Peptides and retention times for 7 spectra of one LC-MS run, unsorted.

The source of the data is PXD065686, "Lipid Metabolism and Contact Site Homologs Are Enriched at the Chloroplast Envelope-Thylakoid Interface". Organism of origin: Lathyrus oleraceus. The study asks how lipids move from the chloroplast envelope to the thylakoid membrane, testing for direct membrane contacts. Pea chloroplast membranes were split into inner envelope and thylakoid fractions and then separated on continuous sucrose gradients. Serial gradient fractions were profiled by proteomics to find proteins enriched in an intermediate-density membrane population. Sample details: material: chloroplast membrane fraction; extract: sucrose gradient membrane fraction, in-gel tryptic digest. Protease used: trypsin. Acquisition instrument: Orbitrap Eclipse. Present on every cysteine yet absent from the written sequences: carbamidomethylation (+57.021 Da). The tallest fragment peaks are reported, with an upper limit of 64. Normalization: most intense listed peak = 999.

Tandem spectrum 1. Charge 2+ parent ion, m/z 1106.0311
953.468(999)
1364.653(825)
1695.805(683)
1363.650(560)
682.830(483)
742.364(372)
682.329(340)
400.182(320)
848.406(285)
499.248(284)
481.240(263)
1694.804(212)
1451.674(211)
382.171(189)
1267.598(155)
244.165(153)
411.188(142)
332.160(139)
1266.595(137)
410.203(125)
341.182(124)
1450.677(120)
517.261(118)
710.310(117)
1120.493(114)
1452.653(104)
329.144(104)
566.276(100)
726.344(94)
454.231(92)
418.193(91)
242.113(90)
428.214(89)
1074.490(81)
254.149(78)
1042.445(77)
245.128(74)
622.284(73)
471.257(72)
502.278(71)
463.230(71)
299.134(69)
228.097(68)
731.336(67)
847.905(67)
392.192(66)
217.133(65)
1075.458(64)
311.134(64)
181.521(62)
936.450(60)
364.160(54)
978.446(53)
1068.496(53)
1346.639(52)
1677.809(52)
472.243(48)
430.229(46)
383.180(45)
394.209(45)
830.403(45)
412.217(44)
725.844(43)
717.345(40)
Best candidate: ASSATVPFSPPTDPNPQSGEPK
How sure: 99%
Peak identities:
953.468(999) "y9"
1364.653(825) "y13 M+1"
1695.805(683) "unknown"
1363.650(560) "y13"
682.830(483) "y13++ M+1"
742.364(372) "unknown"
682.329(340) "y13++"
400.182(320) "b5-H2O"
848.406(285) "b9"
499.248(284) "b6-H2O"
481.240(263) "unknown"
1694.804(212) "b17"
1451.674(211) "b15-H2O"
382.171(189) "unknown"
1267.598(155) "y12 M+1"
244.165(153) "y2"
411.188(142) "int. PPTD"
332.160(139) "int. PFS"
1266.595(137) "y12"
410.203(125) "unknown"
341.182(124) "unknown"
1450.677(120) "y14"
517.261(118) "b6"
710.310(117) "unknown"
1120.493(114) "unknown"
1452.653(104) "b15-NH3"
329.144(104) "unknown"
566.276(100) "unknown"
726.344(94) "unknown"
454.231(92) "unknown"
418.193(91) "b5"
242.113(90) "unknown"
428.214(89) "unknown"
1074.490(81) "unknown"
254.149(78) "unknown"
1042.445(77) "unknown"
245.128(74) "int. PF"
622.284(73) "int. PPTDPN"
471.257(72) "unknown"
502.278(71) "unknown"
463.230(71) "unknown"
299.134(69) "b4-H2O"
228.097(68) "b3-H2O"
731.336(67) "unknown"
847.905(67) "y16++"
392.192(66) "unknown"
217.133(65) "int. PF-CO"
1075.458(64) "unknown"
311.134(64) "unknown"
181.521(62) "unknown"
936.450(60) "y9-NH3"
364.160(54) "unknown"
978.446(53) "unknown"
1068.496(53) "y10"
1346.639(52) "unknown"
1677.809(52) "unknown"
472.243(48) "unknown"
430.229(46) "y4"
383.180(45) "unknown"
394.209(45) "unknown"
830.403(45) "b9-H2O"
412.217(44) "y4-H2O"
725.844(43) "y14++"
717.345(40) "unknown"
Eluted at 61.1 min

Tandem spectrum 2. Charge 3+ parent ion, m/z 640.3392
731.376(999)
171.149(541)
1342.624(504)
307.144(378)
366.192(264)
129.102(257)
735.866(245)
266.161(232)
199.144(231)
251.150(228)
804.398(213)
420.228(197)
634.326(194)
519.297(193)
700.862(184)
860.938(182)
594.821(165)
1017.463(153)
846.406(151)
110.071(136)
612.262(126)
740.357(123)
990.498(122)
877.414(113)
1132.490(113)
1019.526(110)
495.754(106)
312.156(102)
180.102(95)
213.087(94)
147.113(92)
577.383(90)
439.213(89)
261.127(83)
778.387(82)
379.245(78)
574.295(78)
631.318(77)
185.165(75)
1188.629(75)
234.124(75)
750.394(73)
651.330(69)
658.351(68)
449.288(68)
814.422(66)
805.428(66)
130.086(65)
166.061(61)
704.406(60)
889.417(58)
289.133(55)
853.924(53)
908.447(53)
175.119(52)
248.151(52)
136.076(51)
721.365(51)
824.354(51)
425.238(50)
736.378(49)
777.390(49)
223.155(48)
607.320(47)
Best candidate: VVIHKPIDGNDPDVLCK
How sure: 99%
Peak identities:
731.376(999) "y6"
171.149(541) "a2"
1342.624(504) "y12"
307.144(378) "y2"
366.192(264) "y6++"
129.102(257) "y1-H2O"
735.866(245) "y13++"
266.161(232) "int. HK"
199.144(231) "b2"
251.150(228) "int. IH"
804.398(213) "y14++"
420.228(197) "y3"
634.326(194) "y5"
519.297(193) "y4"
700.862(184) "b13++"
860.938(182) "y15++"
594.821(165) "b11++"
1017.463(153) "y9"
846.406(151) "y7"
110.071(136) "immonium H"
612.262(126) "int. PIDGND"
740.357(123) "unknown"
990.498(122) "unknown"
877.414(113) "unknown"
1132.490(113) "y10"
1019.526(110) "unknown"
495.754(106) "unknown"
312.156(102) "int. PDV"
180.102(95) "unknown"
213.087(94) "int. DP"
147.113(92) "y1"
577.383(90) "b5"
439.213(89) "unknown"
261.127(83) "unknown"
778.387(82) "unknown"
379.245(78) "int. IHK"
574.295(78) "y15+++"
631.318(77) "unknown"
185.165(75) "unknown"
1188.629(75) "b11"
234.124(75) "unknown"
750.394(73) "b14++"
651.330(69) "unknown"
658.351(68) "unknown"
449.288(68) "b4"
814.422(66) "unknown"
805.428(66) "unknown"
130.086(65) "y1-NH3"
166.061(61) "unknown"
704.406(60) "unknown"
889.417(58) "unknown"
289.133(55) "y2-H2O"
853.924(53) "unknown"
908.447(53) "unknown"
175.119(52) "unknown"
248.151(52) "unknown"
136.076(51) "unknown"
721.365(51) "unknown"
824.354(51) "unknown"
425.238(50) "int. PDVL"
736.378(49) "unknown"
777.390(49) "unknown"
223.155(48) "int. IH-CO"
607.320(47) "y16+++"
Eluted at 43.4 min

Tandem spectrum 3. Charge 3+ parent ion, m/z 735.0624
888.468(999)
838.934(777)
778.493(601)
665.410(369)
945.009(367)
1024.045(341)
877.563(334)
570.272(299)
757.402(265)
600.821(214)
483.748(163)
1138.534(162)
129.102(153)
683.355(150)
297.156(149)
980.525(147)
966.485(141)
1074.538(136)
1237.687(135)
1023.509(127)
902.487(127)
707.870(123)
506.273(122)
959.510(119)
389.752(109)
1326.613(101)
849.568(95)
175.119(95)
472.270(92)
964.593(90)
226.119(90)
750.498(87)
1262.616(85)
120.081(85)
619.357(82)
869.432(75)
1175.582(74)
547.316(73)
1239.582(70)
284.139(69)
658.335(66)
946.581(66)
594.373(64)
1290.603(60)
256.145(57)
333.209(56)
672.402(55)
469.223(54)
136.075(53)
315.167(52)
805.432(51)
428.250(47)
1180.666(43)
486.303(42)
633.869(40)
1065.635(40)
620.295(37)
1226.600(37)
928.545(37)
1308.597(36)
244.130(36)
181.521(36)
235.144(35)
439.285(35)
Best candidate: GVSAIVYVVDAADRDSVPITR
How sure: 99%
Peak identities:
888.468(999) "y16++"
838.934(777) "y15++"
778.493(601) "unknown"
665.410(369) "unknown"
945.009(367) "y17++"
1024.045(341) "y19++"
877.563(334) "unknown"
570.272(299) "unknown"
757.402(265) "y14++"
600.821(214) "y11++"
483.748(163) "unknown"
1138.534(162) "unknown"
129.102(153) "a2"
683.355(150) "unknown"
297.156(149) "b4-H2O"
980.525(147) "y18++"
966.485(141) "unknown"
1074.538(136) "unknown"
1237.687(135) "unknown"
1023.509(127) "unknown"
902.487(127) "unknown"
707.870(123) "y13++"
506.273(122) "unknown"
959.510(119) "unknown"
389.752(109) "unknown"
1326.613(101) "unknown"
849.568(95) "unknown"
175.119(95) "y1"
472.270(92) "y8++"
964.593(90) "unknown"
226.119(90) "b3-H2O"
750.498(87) "unknown"
1262.616(85) "unknown"
120.081(85) "unknown"
619.357(82) "unknown"
869.432(75) "unknown"
1175.582(74) "unknown"
547.316(73) "unknown"
1239.582(70) "unknown"
284.139(69) "unknown"
658.335(66) "y12++"
946.581(66) "unknown"
594.373(64) "unknown"
1290.603(60) "unknown"
256.145(57) "unknown"
333.209(56) "unknown"
672.402(55) "y6"
469.223(54) "unknown"
136.075(53) "immonium Y"
315.167(52) "b4"
805.432(51) "unknown"
428.250(47) "b5"
1180.666(43) "unknown"
486.303(42) "y4"
633.869(40) "unknown"
1065.635(40) "unknown"
620.295(37) "unknown"
1226.600(37) "unknown"
928.545(37) "unknown"
1308.597(36) "unknown"
244.130(36) "b3"
181.521(36) "unknown"
235.144(35) "y4-NH3++"
439.285(35) "unknown"
Eluted at 89.9 min

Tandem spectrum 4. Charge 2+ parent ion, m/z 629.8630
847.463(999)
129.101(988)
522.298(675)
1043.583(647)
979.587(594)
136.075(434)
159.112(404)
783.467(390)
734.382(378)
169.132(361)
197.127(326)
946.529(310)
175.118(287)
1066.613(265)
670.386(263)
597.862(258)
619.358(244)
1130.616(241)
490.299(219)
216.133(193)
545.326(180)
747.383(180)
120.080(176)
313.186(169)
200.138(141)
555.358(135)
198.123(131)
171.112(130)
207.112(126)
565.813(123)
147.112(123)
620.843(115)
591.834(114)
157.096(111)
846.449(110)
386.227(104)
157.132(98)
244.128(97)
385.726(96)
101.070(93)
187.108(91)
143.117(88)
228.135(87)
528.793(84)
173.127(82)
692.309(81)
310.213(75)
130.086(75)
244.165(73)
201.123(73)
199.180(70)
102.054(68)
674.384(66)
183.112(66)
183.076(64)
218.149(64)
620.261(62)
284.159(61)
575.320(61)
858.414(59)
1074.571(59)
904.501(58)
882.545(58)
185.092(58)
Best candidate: KSPVLDAM[+15.9949]LLR
How sure: 99%
Peak identities:
847.463(999) "y7"
129.101(988) "unknown"
522.298(675) "y9++"
1043.583(647) "y9"
979.587(594) "y9-CH4SO"
136.075(434) "unknown"
159.112(404) "unknown"
783.467(390) "y7-CH4SO"
734.382(378) "y6"
169.132(361) "unknown"
197.127(326) "unknown"
946.529(310) "y8"
175.118(287) "y1"
1066.613(265) "y10-CH4SO"
670.386(263) "y6-CH4SO"
597.862(258) "precursor-CH4SO++"
619.358(244) "y5"
1130.616(241) "y10"
490.299(219) "y9-CH4SO++"
216.133(193) "b2"
545.326(180) "unknown"
747.383(180) "unknown"
120.080(176) "unknown"
313.186(169) "b3"
200.138(141) "unknown"
555.358(135) "y5-CH4SO"
198.123(131) "b2-H2O"
171.112(130) "unknown"
207.112(126) "unknown"
565.813(123) "y10++"
147.112(123) "unknown"
620.843(115) "unknown"
591.834(114) "unknown"
157.096(111) "unknown"
846.449(110) "unknown"
386.227(104) "unknown"
157.132(98) "unknown"
244.128(97) "unknown"
385.726(96) "unknown"
101.070(93) "unknown"
187.108(91) "unknown"
143.117(88) "unknown"
228.135(87) "unknown"
528.793(84) "unknown"
173.127(82) "unknown"
692.309(81) "unknown"
310.213(75) "int. PVL"
130.086(75) "unknown"
244.165(73) "unknown"
201.123(73) "unknown"
199.180(70) "unknown"
102.054(68) "unknown"
674.384(66) "unknown"
183.112(66) "unknown"
183.076(64) "unknown"
218.149(64) "unknown"
620.261(62) "unknown"
284.159(61) "int. SPV"
575.320(61) "unknown"
858.414(59) "unknown"
1074.571(59) "unknown"
904.501(58) "unknown"
882.545(58) "unknown"
185.092(58) "unknown"
Eluted at 51.5 min

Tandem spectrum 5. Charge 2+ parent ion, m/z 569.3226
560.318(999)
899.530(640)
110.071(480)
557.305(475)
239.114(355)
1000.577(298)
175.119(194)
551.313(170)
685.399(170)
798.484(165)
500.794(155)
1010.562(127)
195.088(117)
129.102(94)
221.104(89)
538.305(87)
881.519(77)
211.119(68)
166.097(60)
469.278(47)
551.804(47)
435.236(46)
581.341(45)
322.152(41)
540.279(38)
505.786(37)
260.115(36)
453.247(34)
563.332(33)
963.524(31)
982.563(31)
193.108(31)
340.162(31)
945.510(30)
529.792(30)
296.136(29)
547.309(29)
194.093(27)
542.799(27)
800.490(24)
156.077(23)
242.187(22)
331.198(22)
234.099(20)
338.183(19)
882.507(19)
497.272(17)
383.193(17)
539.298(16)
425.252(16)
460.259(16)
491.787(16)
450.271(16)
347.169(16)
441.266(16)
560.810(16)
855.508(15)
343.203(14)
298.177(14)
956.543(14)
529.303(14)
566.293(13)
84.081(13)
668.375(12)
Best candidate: HTTLKPLGDR
How sure: 99%
Peak identities:
560.318(999) "precursor-H2O++"
899.530(640) "y8"
110.071(480) "immonium H"
557.305(475) "y5"
239.114(355) "b2"
1000.577(298) "y9"
175.119(194) "y1"
551.313(170) "unknown"
685.399(170) "y6"
798.484(165) "y7"
500.794(155) "y9++"
1010.562(127) "unknown"
195.088(117) "unknown"
129.102(94) "unknown"
221.104(89) "b2-H2O"
538.305(87) "unknown"
881.519(77) "y8-H2O"
211.119(68) "a2"
166.097(60) "unknown"
469.278(47) "unknown"
551.804(47) "unknown"
435.236(46) "b4-H2O"
581.341(45) "b5"
322.152(41) "b3-H2O"
540.279(38) "y5-NH3"
505.786(37) "unknown"
260.115(36) "unknown"
453.247(34) "b4"
563.332(33) "b5-H2O"
963.524(31) "b9"
982.563(31) "y9-H2O"
193.108(31) "unknown"
340.162(31) "b3"
945.510(30) "b9-H2O"
529.792(30) "unknown"
296.136(29) "unknown"
547.309(29) "unknown"
194.093(27) "unknown"
542.799(27) "unknown"
800.490(24) "unknown"
156.077(23) "unknown"
242.187(22) "int. LK"
331.198(22) "unknown"
234.099(20) "unknown"
338.183(19) "unknown"
882.507(19) "y8-NH3"
497.272(17) "unknown"
383.193(17) "int. PLGD"
539.298(16) "y5-H2O"
425.252(16) "a4"
460.259(16) "unknown"
491.787(16) "y9-H2O++"
450.271(16) "y8++"
347.169(16) "y3"
441.266(16) "y8-H2O++"
560.810(16) "precursor-NH3++"
855.508(15) "unknown"
343.203(14) "y6++"
298.177(14) "unknown"
956.543(14) "unknown"
529.303(14) "unknown"
566.293(13) "unknown"
84.081(13) "immonium K-NH3"
668.375(12) "y6-NH3"
Eluted at 15.1 min

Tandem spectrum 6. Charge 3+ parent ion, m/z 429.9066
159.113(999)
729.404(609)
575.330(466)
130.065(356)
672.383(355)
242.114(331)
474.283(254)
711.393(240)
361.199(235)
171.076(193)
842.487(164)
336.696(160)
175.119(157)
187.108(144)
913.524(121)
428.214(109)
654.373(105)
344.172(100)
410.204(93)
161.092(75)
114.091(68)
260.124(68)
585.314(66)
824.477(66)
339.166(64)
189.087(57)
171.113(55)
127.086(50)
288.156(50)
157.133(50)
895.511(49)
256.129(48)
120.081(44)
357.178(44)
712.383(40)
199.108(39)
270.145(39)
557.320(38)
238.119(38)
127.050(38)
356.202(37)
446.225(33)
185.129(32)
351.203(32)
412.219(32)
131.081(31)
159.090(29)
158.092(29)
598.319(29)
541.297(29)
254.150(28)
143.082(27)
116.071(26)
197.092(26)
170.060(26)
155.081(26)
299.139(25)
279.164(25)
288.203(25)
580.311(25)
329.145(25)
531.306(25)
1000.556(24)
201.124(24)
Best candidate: SVTSALGPTIWR
How sure: 99%
Peak identities:
159.113(999) "a2"
729.404(609) "y6"
575.330(466) "y4"
130.065(356) "unknown"
672.383(355) "y5"
242.114(331) "int. TSA-H2O"
474.283(254) "y3"
711.393(240) "y6-H2O"
361.199(235) "y2"
171.076(193) "int. TS-H2O"
842.487(164) "y7"
336.696(160) "y5++"
175.119(157) "y1"
187.108(144) "b2"
913.524(121) "y8"
428.214(109) "b5-H2O"
654.373(105) "y5-H2O"
344.172(100) "y2-NH3"
410.204(93) "unknown"
161.092(75) "int. TS-CO"
114.091(68) "unknown"
260.124(68) "int. TSA"
585.314(66) "unknown"
824.477(66) "y7-H2O"
339.166(64) "unknown"
189.087(57) "int. TS"
171.113(55) "int. LG"
127.086(50) "int. GP-CO"
288.156(50) "b3"
157.133(50) "int. AL-CO"
895.511(49) "y8-H2O"
256.129(48) "int. GPT"
120.081(44) "unknown"
357.178(44) "b4-H2O"
712.383(40) "y6-NH3"
199.108(39) "int. PT"
270.145(39) "b3-H2O"
557.320(38) "y4-H2O"
238.119(38) "int. GPT-H2O"
127.050(38) "unknown"
356.202(37) "y6-H2O++"
446.225(33) "b5"
185.129(32) "int. AL"
351.203(32) "unknown"
412.219(32) "unknown"
131.081(31) "unknown"
159.090(29) "immonium W"
158.092(29) "y1-NH3"
598.319(29) "b7-H2O"
541.297(29) "b6-H2O"
254.150(28) "unknown"
143.082(27) "unknown"
116.071(26) "unknown"
197.092(26) "unknown"
170.060(26) "unknown"
155.081(26) "int. GP"
299.139(25) "unknown"
279.164(25) "y4-H2O++"
288.203(25) "unknown"
580.311(25) "unknown"
329.145(25) "unknown"
531.306(25) "unknown"
1000.556(24) "y9"
201.124(24) "int. VT"
Eluted at 72.7 min

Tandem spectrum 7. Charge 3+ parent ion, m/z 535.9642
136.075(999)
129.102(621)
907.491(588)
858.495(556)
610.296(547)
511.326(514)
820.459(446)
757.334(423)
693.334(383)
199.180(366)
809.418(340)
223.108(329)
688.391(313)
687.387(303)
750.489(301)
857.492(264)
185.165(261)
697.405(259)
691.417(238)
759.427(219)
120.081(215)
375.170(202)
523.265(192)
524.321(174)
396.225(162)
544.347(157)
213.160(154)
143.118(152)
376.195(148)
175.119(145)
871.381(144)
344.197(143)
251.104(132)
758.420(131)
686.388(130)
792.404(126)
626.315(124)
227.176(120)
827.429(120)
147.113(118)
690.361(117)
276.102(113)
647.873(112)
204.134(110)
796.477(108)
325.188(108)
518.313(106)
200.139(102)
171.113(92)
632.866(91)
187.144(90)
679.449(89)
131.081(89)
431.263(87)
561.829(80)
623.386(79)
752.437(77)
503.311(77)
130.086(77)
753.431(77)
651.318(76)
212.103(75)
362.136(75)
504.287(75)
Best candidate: ILKPGGLAVM[+15.9949]SFSNR
How sure: 99%
Peak identities:
136.075(999) "unknown"
129.102(621) "unknown"
907.491(588) "unknown"
858.495(556) "unknown"
610.296(547) "y5"
511.326(514) "unknown"
820.459(446) "unknown"
757.334(423) "y6"
693.334(383) "y6-CH4SO"
199.180(366) "a2"
809.418(340) "unknown"
223.108(329) "unknown"
688.391(313) "unknown"
687.387(303) "unknown"
750.489(301) "b8"
857.492(264) "unknown"
185.165(261) "unknown"
697.405(259) "unknown"
691.417(238) "unknown"
759.427(219) "unknown"
120.081(215) "immonium F"
375.170(202) "unknown"
523.265(192) "y4"
524.321(174) "unknown"
396.225(162) "int. PGGLA"
544.347(157) "unknown"
213.160(154) "unknown"
143.118(152) "unknown"
376.195(148) "y3"
175.119(145) "y1"
871.381(144) "unknown"
344.197(143) "unknown"
251.104(132) "unknown"
758.420(131) "unknown"
686.388(130) "unknown"
792.404(126) "y7-CH4SO"
626.315(124) "y12++"
227.176(120) "b2"
827.429(120) "unknown"
147.113(118) "unknown"
690.361(117) "y13++"
276.102(113) "unknown"
647.873(112) "unknown"
204.134(110) "unknown"
796.477(108) "unknown"
325.188(108) "int. PGGL"
518.313(106) "unknown"
200.139(102) "unknown"
171.113(92) "unknown"
632.866(91) "unknown"
187.144(90) "unknown"
679.449(89) "b7"
131.081(89) "unknown"
431.263(87) "unknown"
561.829(80) "unknown"
623.386(79) "unknown"
752.437(77) "unknown"
503.311(77) "unknown"
130.086(77) "unknown"
753.431(77) "unknown"
651.318(76) "unknown"
212.103(75) "int. PGG"
362.136(75) "unknown"
504.287(75) "unknown"
Probably mixed in: YSEFLNAVK, 2+, precursor 535.78. Ions: y1 147.113, b2 251.104, y4 431.263, y5 544.347, y6 691.417, y7 820.459, y8 907.491
Eluted at 55.2 min